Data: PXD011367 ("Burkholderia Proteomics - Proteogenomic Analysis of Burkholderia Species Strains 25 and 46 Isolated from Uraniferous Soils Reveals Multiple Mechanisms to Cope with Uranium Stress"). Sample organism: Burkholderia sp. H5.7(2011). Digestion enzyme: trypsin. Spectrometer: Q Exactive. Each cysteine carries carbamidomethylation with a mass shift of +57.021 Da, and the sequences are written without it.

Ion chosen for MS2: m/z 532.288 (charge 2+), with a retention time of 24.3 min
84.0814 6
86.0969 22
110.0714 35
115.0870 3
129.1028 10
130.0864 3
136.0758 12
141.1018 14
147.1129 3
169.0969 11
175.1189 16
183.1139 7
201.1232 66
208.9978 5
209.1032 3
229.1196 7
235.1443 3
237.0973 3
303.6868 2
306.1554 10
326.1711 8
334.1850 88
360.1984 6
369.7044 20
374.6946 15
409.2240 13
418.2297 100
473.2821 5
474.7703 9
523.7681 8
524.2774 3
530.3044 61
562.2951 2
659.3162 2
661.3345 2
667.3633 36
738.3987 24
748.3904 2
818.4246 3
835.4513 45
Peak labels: 175.1189 -> y1; 360.1984 -> y3; 473.2821 -> y4; 530.3044 -> y5; 667.3633 -> y6; 334.1850 -> y6++; 738.3987 -> y7; 369.7044 -> y7++; 835.4513 -> y8; 418.2297 -> y8++; 474.7703 -> y9++; 229.1196 -> b2; 326.1711 -> b3; 201.1232 -> a2; 523.7681 -> precursor-NH3++; 141.1018 -> internal PA-CO; 169.0969 -> internal PA; 209.1032 -> internal AH; 306.1554 -> internal PAH; 86.0969 -> Imm-L/I; 110.0714 -> Imm-H
Best candidate: DLPAHGINAR
How sure: almost certain
Modified residues: none
Formula: C45H74N16O14
Theoretical neutral mass: 1062.5570 Da
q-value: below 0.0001
Observed mass: 1062.561 Da
Residues the ladder does not order: N8-A9